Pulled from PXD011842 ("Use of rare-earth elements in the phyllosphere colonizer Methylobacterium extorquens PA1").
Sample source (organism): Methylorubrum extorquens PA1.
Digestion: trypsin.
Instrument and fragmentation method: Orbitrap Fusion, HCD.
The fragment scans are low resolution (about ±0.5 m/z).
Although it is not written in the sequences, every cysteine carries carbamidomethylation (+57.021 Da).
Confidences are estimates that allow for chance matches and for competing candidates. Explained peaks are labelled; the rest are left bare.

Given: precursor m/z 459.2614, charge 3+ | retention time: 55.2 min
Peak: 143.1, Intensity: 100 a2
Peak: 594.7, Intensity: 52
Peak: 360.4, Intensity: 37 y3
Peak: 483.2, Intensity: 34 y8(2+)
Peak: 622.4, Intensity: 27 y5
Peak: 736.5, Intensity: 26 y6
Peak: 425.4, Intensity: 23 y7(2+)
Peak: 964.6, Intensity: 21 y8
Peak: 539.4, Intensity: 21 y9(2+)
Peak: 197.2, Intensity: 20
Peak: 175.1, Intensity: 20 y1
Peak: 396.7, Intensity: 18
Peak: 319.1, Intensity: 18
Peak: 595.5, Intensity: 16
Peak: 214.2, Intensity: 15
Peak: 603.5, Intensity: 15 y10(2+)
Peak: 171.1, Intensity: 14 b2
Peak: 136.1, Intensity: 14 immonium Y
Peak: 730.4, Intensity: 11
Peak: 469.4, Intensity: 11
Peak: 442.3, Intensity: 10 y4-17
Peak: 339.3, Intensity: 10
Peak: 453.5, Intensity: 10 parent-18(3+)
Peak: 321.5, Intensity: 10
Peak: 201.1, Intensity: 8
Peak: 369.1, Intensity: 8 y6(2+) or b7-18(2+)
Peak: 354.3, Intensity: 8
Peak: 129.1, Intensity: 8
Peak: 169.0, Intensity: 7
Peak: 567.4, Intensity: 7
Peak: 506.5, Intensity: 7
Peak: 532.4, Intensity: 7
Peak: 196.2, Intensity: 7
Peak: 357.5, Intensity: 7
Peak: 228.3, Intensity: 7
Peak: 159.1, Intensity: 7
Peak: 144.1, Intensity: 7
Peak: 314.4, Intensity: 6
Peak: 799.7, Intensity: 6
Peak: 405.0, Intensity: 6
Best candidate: GIQIDLNYVGKR, very strong
Mass error: +0.3 ppm; Explained intensity: 57%; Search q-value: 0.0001; Protein's organism: Methylorubrum extorquens; Neutral mass: 1374.762 Da; Order not fixed by the main ion series: G1-I2, Y8-V9, G10-K11